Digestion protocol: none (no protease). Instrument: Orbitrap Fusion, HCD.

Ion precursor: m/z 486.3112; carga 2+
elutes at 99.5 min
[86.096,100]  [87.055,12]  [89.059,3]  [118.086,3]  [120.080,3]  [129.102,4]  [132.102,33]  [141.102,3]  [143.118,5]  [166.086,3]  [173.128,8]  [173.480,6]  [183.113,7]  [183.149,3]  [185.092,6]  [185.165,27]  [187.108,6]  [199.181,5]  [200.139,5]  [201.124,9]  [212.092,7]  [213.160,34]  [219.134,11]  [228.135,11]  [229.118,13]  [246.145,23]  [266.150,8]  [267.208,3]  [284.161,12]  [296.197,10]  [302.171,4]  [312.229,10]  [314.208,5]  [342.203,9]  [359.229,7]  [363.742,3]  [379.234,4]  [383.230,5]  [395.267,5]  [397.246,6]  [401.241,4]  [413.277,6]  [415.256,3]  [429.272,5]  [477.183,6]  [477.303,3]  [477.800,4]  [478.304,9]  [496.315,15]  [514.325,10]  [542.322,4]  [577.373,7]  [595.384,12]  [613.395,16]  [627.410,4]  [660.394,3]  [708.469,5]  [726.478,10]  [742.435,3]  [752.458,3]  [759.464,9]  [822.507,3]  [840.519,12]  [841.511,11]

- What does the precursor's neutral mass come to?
  The calculation (m/z − 1.00728) × 2 returns 970.608 Da.

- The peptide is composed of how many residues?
  Peptide length = 9 residues.

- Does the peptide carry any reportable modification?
  No, there is none to report.

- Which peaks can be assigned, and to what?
  L/I immonium at 86.096, b2 at 213.160, y1 at 132.102, a2 at 185.165, y2 at 246.145, b6 at 613.395, b5-H2O at 496.315, y2-NH3 at 229.118, int. VTT-H2O at 284.161, b8 at 840.519, N immonium at 87.055, b6-H2O at 595.384, y2-H2O at 228.135, b7 at 726.478, b5 at 514.325, b3 at 312.229, int. LVT-H2O at 296.197, y3-NH3 at 342.203, y7 at 759.464, int. VT at 201.124, int. VT-CO at 173.128, y3 at 359.229, int. VT-H2O at 183.113, b4 at 413.277, b4-H2O at 395.267, b7-H2O at 708.469, int. LVT at 314.208, precursor-NH3²⁺ at 477.800, y5-NH3 at 542.322, int. VTTV at 401.241, int. VTT at 302.171, y6 at 660.394, int. LVTT at 415.256, b8-H2O at 822.507, y7-NH3 at 742.435, precursor-H2O²⁺ at 477.303

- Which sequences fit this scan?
  VLVTTVLNL
Reliability: almost certain

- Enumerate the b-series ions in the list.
  b2, b3, b4, b5, b6, b7 and b8.